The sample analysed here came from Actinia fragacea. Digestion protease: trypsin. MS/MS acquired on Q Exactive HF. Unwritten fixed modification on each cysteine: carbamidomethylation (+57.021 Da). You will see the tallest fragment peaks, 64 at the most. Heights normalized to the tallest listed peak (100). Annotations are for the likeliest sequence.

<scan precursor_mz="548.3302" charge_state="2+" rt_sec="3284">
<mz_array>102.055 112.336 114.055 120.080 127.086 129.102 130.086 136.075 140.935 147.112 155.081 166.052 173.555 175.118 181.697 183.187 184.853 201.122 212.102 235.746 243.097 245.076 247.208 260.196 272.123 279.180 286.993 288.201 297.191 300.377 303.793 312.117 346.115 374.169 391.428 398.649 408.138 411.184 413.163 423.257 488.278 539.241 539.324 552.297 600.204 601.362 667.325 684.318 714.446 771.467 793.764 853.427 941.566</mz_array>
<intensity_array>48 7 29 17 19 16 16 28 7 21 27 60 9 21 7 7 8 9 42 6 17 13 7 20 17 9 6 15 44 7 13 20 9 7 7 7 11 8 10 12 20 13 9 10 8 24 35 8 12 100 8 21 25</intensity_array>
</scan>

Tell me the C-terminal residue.
Arginine, R.

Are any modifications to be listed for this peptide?
No, none to report.

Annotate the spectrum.
- immonium E, 102.055
- a2, 127.086
- b2, 155.081
- y1, 175.118
- b3, 212.102
- y2, 288.201
- y4, 488.278
- parent-H2O++, 539.324
- y5, 601.362
- y6, 714.446
- y7, 771.467
- y9, 941.566

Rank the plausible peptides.
GPGIGLIAEIR [0.99]

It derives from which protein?
Collagen alpha-1(I) chain-like (LOC116295430, A0A6P8HUN6, Actinia tenebrosa), residues 166 to 176.

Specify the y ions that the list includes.
y1, y2, y4, y5, y6, y7 and y9.